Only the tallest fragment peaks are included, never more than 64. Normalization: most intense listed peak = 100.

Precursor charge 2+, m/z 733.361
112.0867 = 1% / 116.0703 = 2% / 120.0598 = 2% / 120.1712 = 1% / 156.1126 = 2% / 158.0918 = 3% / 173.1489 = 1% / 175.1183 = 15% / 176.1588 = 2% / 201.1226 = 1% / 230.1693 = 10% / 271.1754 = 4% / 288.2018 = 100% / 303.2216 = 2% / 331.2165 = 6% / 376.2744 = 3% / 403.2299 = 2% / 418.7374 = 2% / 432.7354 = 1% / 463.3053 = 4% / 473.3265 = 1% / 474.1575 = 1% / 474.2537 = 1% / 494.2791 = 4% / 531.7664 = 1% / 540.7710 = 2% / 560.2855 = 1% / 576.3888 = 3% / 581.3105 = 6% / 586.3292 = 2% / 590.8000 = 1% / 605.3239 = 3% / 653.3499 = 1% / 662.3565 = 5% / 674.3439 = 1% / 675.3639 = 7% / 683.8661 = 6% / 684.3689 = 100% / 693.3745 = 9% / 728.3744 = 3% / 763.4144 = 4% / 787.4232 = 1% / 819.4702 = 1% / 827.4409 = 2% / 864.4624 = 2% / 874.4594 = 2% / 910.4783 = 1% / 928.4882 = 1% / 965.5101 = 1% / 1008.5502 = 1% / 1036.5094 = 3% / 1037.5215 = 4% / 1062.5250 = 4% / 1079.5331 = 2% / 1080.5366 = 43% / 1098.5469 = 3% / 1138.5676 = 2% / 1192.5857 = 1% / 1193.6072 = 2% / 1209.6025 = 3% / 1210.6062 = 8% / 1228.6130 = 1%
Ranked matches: {"(+229.16)-TYSLS(+79.97)TTDIR": "99%"}
Modifications: a TMT 6/10/11-plex tag on the N-terminus and phosphorylation on S5
Monoisotopic mass: 1464.7064 Da
Explained intensity: 76%
Backbone bonds with an ion: 7 of 9
Protein: Protein Shroom2 isoform X1 (shroom2a, A0A8M6YZQ7)
Position in protein: 473-482
Species: Danio rerio
Measured neutral mass: 1464.707 Da
Order not fixed by the main ion series: L4-S5
What each peak is:
112.0867 = 1% "imm R-17" / 116.0703 = 2% "unassigned" / 120.0598 = 2% "unassigned" / 120.1712 = 1% "unassigned" / 156.1126 = 2% "unassigned" / 158.0918 = 3% "y1-17" / 173.1489 = 1% "unassigned" / 175.1183 = 15% "y1" / 176.1588 = 2% "unassigned" / 201.1226 = 1% "internal SL" / 230.1693 = 10% "whole tag" / 271.1754 = 4% "y2-17" / 288.2018 = 100% "y2" / 303.2216 = 2% "a1" / 331.2165 = 6% "b1" / 376.2744 = 3% "unassigned" / 403.2299 = 2% "y3" / 418.7374 = 2% "unassigned" / 432.7354 = 1% "unassigned" / 463.3053 = 4% "unassigned" / 473.3265 = 1% "unassigned" / 474.1575 = 1% "unassigned" / 474.2537 = 1% "unassigned" / 494.2791 = 4% "b2" / 531.7664 = 1% "unassigned" / 540.7710 = 2% "unassigned" / 560.2855 = 1% "unassigned" / 576.3888 = 3% "unassigned" / 581.3105 = 6% "b3" / 586.3292 = 2% "unassigned" / 590.8000 = 1% "unassigned" / 605.3239 = 3% "y5" / 653.3499 = 1% "unassigned" / 662.3565 = 5% "unassigned" / 674.3439 = 1% "y6-98" / 675.3639 = 7% "unassigned" / 683.8661 = 6% "unassigned" / 684.3689 = 100% "precursor-98(2+)" / 693.3745 = 9% "unassigned" / 728.3744 = 3% "unassigned" / 763.4144 = 4% "b5-98" / 787.4232 = 1% "y7-98" / 819.4702 = 1% "unassigned" / 827.4409 = 2% "unassigned" / 864.4624 = 2% "b6-98" / 874.4594 = 2% "y8-98" / 910.4783 = 1% "unassigned" / 928.4882 = 1% "unassigned" / 965.5101 = 1% "b7-98" / 1008.5502 = 1% "unassigned" / 1036.5094 = 3% "unassigned" / 1037.5215 = 4% "y9-98" / 1062.5250 = 4% "unassigned" / 1079.5331 = 2% "unassigned" / 1080.5366 = 43% "b8-98" / 1098.5469 = 3% "unassigned" / 1138.5676 = 2% "unassigned" / 1192.5857 = 1% "unassigned" / 1193.6072 = 2% "unassigned" / 1209.6025 = 3% "unassigned" / 1210.6062 = 8% "unassigned" / 1228.6130 = 1% "unassigned"

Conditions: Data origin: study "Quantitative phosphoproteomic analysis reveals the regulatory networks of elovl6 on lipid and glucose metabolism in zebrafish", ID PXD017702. The sample derives from Danio rerio. The sample: material: liver; extract: IMAC phosphopeptide enrichment; tmt mix: wild type and elovl6 knockout livers. The proteins were cleaved with trypsin. Acquired on Q Exactive Plus with HCD.